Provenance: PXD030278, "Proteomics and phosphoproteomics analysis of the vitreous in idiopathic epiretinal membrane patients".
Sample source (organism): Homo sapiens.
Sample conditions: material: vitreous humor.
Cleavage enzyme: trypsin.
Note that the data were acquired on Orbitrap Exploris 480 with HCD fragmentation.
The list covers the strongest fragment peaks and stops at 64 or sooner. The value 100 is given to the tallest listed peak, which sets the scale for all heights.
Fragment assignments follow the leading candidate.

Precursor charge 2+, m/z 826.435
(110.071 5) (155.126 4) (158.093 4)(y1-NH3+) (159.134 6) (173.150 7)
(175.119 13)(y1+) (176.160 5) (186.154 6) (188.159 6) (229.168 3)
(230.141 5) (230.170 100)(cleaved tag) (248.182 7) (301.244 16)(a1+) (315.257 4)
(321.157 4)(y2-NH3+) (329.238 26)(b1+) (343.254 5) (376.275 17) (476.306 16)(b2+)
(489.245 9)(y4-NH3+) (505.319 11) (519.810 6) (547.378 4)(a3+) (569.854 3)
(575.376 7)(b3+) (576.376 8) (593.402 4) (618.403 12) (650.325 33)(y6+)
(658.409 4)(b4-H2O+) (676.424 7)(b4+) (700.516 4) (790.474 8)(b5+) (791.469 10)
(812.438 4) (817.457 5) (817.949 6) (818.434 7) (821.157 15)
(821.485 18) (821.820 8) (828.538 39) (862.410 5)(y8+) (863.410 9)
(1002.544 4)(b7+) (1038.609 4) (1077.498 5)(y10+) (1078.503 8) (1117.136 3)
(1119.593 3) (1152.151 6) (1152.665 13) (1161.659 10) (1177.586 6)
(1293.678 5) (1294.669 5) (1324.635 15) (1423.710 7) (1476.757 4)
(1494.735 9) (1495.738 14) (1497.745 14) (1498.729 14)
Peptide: (+229.16)-VFVTNPDGSPAYR (99%)
PTMs: a TMT 6/10/11-plex tag on the N-terminus
Calculated monoisotopic mass: 1650.8569 Da
Explained intensity: 41%
Bond coverage: 7 of 12
From protein: Complement C3 (C3, P01024)
Protein positions: 374-386
Measured neutral mass: 1650.855 Da
Peptide ends: one end was not made by the enzyme